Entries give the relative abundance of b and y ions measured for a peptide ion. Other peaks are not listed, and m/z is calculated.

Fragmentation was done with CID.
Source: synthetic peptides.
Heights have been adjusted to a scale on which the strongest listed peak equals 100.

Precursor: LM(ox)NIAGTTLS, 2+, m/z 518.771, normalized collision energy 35
219.134 : 9 y2
261.127 : 4 b2
320.182 : 13 y3
375.170 : 5 b3
421.229 : 12 y4
478.251 : 33 y5
488.254 : 100 b4
549.288 : 80 y6
559.291 : 29 b5
616.312 : 8 b6
662.372 : 6 y7
717.360 : 19 b7
776.415 : 5 y8
818.408 : 22 b8
923.450 : 1 y9
931.492 : 8 b9

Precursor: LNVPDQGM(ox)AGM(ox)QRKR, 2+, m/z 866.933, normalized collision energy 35
303.214 : 1 y2
327.203 : 1 b3
424.255 : 1 b4
431.737 : 1 y7²⁺
459.315 : 1 y3
505.255 : 1 y8²⁺
533.766 : 43 y9²⁺
539.282 : 2 b5
587.374 : 1 y4
597.795 : 100 y10²⁺
655.309 : 1 y11²⁺
667.341 : 1 b6
703.835 : 6 y12²⁺
715.829 : 1 b13²⁺
724.362 : 1 b7
734.409 : 1 y5
753.369 : 3 y13²⁺
779.877 : 2 b14²⁺
791.430 : 5 y6
810.391 : 1 y14²⁺
871.398 : 1 b8
942.435 : 1 b9
999.456 : 1 b10
1009.503 : 1 y8
1066.524 : 1 y9
1146.492 : 1 b11
1194.583 : 1 y10
1274.550 : 1 b12
1309.610 : 1 y11
1406.663 : 1 y12
1430.651 : 4 b13
1558.746 : 11 b14

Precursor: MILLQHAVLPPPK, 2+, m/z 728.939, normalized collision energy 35
244.166 : 5 y2
245.132 : 6 b2
341.218 : 19 y3
358.216 : 10 b3
361.234 : 1 y7²⁺
368.712 : 1 b6²⁺
404.231 : 1 b7²⁺
429.763 : 2 y8²⁺
438.271 : 73 y4
453.765 : 1 b8²⁺
471.300 : 4 b4
493.793 : 1 y9²⁺
510.307 : 1 b9²⁺
550.335 : 9 y10²⁺
551.355 : 15 y5
558.834 : 2 b10²⁺
599.359 : 4 b5
606.877 : 27 y11²⁺
607.360 : 27 b11²⁺
650.424 : 7 y6
655.886 : 1 b12²⁺
663.419 : 4 y12²⁺
721.461 : 14 y7
736.417 : 4 b6
807.455 : 11 b7
858.520 : 30 y8
906.523 : 29 b8
986.578 : 22 y9
1019.607 : 100 b9
1099.662 : 10 y10
1116.660 : 7 b10
1212.746 : 5 y11
1213.713 : 4 b11
1310.765 : 1 b12
1325.830 : 1 y12

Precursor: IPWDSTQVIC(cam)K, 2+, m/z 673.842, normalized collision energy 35
211.144 : 6 b2
307.143 : 38 y2
324.181 : 1 y5²⁺
397.223 : 10 b3
418.221 : 1 y7²⁺
420.228 : 27 y3
475.734 : 1 y8²⁺
512.250 : 18 b4
519.296 : 17 y4
568.774 : 30 y9²⁺
599.282 : 26 b5
647.354 : 12 y5
700.330 : 4 b6
748.402 : 17 y6
828.389 : 7 b7
835.434 : 60 y7
927.457 : 28 b8
950.461 : 100 y8
1040.541 : 19 b9
1136.541 : 92 y9
1200.572 : 6 b10
1233.593 : 13 y10

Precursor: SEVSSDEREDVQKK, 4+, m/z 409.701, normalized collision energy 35
138.108 : 1 y2²⁺
147.113 : 1 y1
168.116 : 1 y4³⁺
202.137 : 1 y3²⁺
217.082 : 12 b2
249.473 : 1 y6³⁺
251.671 : 3 y4²⁺
275.208 : 1 y2
301.507 : 1 y7³⁺
309.184 : 1 y5²⁺
316.150 : 2 b3
344.521 : 26 y8³⁺
382.863 : 1 y9³⁺
403.182 : 1 b4
403.266 : 1 y3
440.885 : 21 y11³⁺
445.696 : 1 b8²⁺
473.907 : 100 y12³⁺
490.214 : 1 b5
497.230 : 1 b13³⁺
502.335 : 1 y4
510.217 : 1 b9²⁺
516.278 : 3 y8²⁺
567.731 : 1 b10²⁺
573.791 : 2 y9²⁺
605.241 : 2 b6
617.265 : 11 b11²⁺
617.307 : 11 y10²⁺
617.362 : 11 y5
660.823 : 6 y11²⁺
681.294 : 1 b12²⁺
734.284 : 1 b7
745.342 : 1 b13²⁺
746.404 : 1 y6
890.385 : 1 b8
902.505 : 1 y7
1031.548 : 1 y8
1134.455 : 1 b10
1146.575 : 1 y9

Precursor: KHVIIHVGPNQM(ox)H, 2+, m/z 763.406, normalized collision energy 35
266.161 : 5 b2
303.112 : 1 y2
350.148 : 2 y6²⁺
365.230 : 7 b3
414.266 : 2 b7²⁺
431.171 : 1 y3
468.211 : 1 y8²⁺
478.314 : 10 b4
524.753 : 2 y9²⁺
545.214 : 2 y4
548.325 : 1 b10²⁺
591.398 : 20 b5
612.354 : 1 b11²⁺
630.830 : 9 y11²⁺
642.266 : 14 y5
685.872 : 27 b12²⁺
699.288 : 100 y6
699.359 : 100 y12²⁺
728.457 : 23 b6
798.356 : 17 y7
827.525 : 46 b7
884.547 : 13 b8
935.415 : 29 y8
1048.499 : 18 y9
1095.642 : 4 b10
1161.583 : 19 y10
1223.701 : 9 b11
1260.652 : 12 y11
1370.736 : 9 b12
1397.711 : 1 y12

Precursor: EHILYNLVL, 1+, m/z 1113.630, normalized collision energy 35
344.254 : 1 y3
380.193 : 2 b3
493.277 : 2 b4
621.361 : 1 y5
656.340 : 7 b5
734.445 : 1 y6
770.383 : 23 b6
847.529 : 2 y7
883.467 : 34 b7
982.536 : 100 b8
984.588 : 2 y8

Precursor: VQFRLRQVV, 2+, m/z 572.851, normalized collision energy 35
217.155 : 3 y2
228.134 : 15 b2
251.161 : 3 y4²⁺
266.156 : 1 b4²⁺
345.213 : 7 y3
375.203 : 8 b3
400.748 : 12 b6²⁺
459.288 : 11 y7²⁺
464.777 : 17 b7²⁺
501.314 : 17 y4
514.312 : 35 b8²⁺
523.317 : 100 y8²⁺
531.304 : 6 b4
614.398 : 5 y5
644.388 : 2 b5
770.500 : 2 y6
800.489 : 10 b6
917.568 : 1 y7
928.548 : 1 b7
1027.616 : 2 b8
1045.626 : 1 y8

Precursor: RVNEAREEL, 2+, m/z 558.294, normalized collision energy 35
256.177 : 3 b2
261.145 : 1 y2
285.653 : 2 b5²⁺
309.166 : 1 y5²⁺
363.704 : 26 b6²⁺
370.220 : 8 b3
373.688 : 1 y6²⁺
390.187 : 2 y3
428.225 : 28 b7²⁺
480.243 : 5 y8²⁺
492.746 : 100 b8²⁺
499.262 : 75 b4
546.288 : 4 y4
570.299 : 13 b5
617.325 : 72 y5
726.401 : 4 b6
746.368 : 5 y6
855.443 : 4 b7
860.411 : 14 y7
959.479 : 16 y8

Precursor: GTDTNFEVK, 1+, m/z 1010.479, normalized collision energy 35
375.151 : 7 b4
375.224 : 7 y3
489.194 : 3 b5
522.292 : 20 y4
636.262 : 17 b6
636.335 : 17 y5
737.383 : 100 y6
765.305 : 24 b7
852.410 : 13 y7
864.373 : 30 b8
953.457 : 1 y8

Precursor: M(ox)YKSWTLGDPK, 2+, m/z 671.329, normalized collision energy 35
244.166 : 41 y2
265.153 : 1 y5²⁺
311.106 : 3 b2
359.193 : 1 y3
407.184 : 1 b6²⁺
408.716 : 1 y7²⁺
416.214 : 2 y4
439.201 : 2 b3
452.232 : 1 y8²⁺
463.726 : 1 b7²⁺
492.236 : 1 b8²⁺
516.280 : 2 y9²⁺
526.233 : 2 b4
529.298 : 2 y5
549.750 : 1 b9²⁺
597.811 : 1 y10²⁺
598.276 : 1 b10²⁺
630.346 : 6 y6
712.312 : 2 b5
813.360 : 2 b6
816.425 : 3 y7
903.457 : 13 y8
926.444 : 3 b7
983.466 : 1 b8
1031.552 : 5 y9
1098.492 : 100 b9
1194.615 : 1 y10
1195.545 : 2 b10

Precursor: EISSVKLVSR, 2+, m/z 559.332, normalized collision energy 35
175.119 : 7 y1
243.134 : 15 b2
262.151 : 15 y2
301.703 : 2 y5²⁺
330.166 : 3 b3
351.237 : 4 y6²⁺
361.219 : 25 y3
379.226 : 1 b7²⁺
394.753 : 12 y7²⁺
417.198 : 5 b4
428.761 : 10 b8²⁺
438.269 : 100 y8²⁺
472.277 : 6 b9²⁺
474.303 : 53 y4
494.811 : 34 y9²⁺
516.266 : 14 b5
602.398 : 63 y5
644.361 : 4 b6
701.467 : 27 y6
757.445 : 10 b7
788.499 : 26 y7
856.514 : 9 b8
875.531 : 71 y8
943.546 : 7 b9
988.615 : 5 y9

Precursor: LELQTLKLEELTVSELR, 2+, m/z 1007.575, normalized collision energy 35
288.203 : 4 y2
356.218 : 3 b3
417.246 : 3 y3
470.297 : 1 b8²⁺
484.277 : 3 b4
504.278 : 17 y4
538.285 : 1 y9²⁺
585.324 : 10 b5
594.827 : 1 y10²⁺
599.340 : 1 b10²⁺
603.346 : 10 y5
658.875 : 2 y11²⁺
698.408 : 12 b6
704.394 : 27 y6
706.406 : 3 b12²⁺
715.417 : 3 y12²⁺
765.940 : 4 y13²⁺
799.456 : 2 b14²⁺
817.478 : 29 y7
826.503 : 5 b7
829.970 : 10 y14²⁺
863.977 : 1 b15²⁺
886.512 : 76 y15²⁺
920.519 : 2 b16²⁺
939.587 : 28 b8
946.520 : 32 y8
951.033 : 4 y16²⁺
1068.630 : 18 b9
1075.563 : 69 y9
1188.647 : 100 y10
1197.672 : 10 b10
1310.757 : 9 b11
1316.742 : 70 y11
1411.804 : 5 b12
1429.826 : 24 y12
1510.873 : 8 b13
1530.874 : 20 y13
1597.905 : 3 b14
1658.932 : 3 y14
1726.947 : 3 b15
1772.016 : 2 y15
1840.031 : 3 b16

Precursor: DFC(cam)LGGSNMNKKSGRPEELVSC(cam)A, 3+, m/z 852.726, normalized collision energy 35
250.086 : 2 y2
263.103 : 1 b2
337.118 : 7 y3
423.133 : 12 b3
436.186 : 1 y4
536.217 : 3 b4
549.270 : 2 y5
559.269 : 1 y10²⁺
593.239 : 3 b5
650.260 : 1 b6
678.313 : 2 y6
720.324 : 2 b13²⁺
730.880 : 5 y13²⁺
737.292 : 3 b7
748.835 : 2 b14²⁺
787.901 : 8 y14²⁺
826.885 : 8 b15²⁺
853.422 : 1 y15²⁺
875.412 : 1 b16²⁺
904.408 : 3 y8
910.443 : 4 y16²⁺
939.933 : 7 b17²⁺
953.959 : 5 y17²⁺
982.470 : 18 y18²⁺
1004.454 : 6 b18²⁺
1010.981 : 73 y19²⁺
1060.996 : 8 b19²⁺
1067.523 : 37 y20²⁺
1096.419 : 8 b10
1110.530 : 100 b20²⁺
1117.531 : 2 y10
1147.538 : 18 y21²⁺
1154.047 : 39 b21²⁺
1204.563 : 3 y11
1224.514 : 1 b11
1234.062 : 1 b22²⁺
1332.658 : 1 y12
1352.609 : 1 b12
1439.641 : 1 b13
1460.753 : 1 y13
1496.662 : 1 b14
1574.796 : 1 y14
1652.763 : 1 b15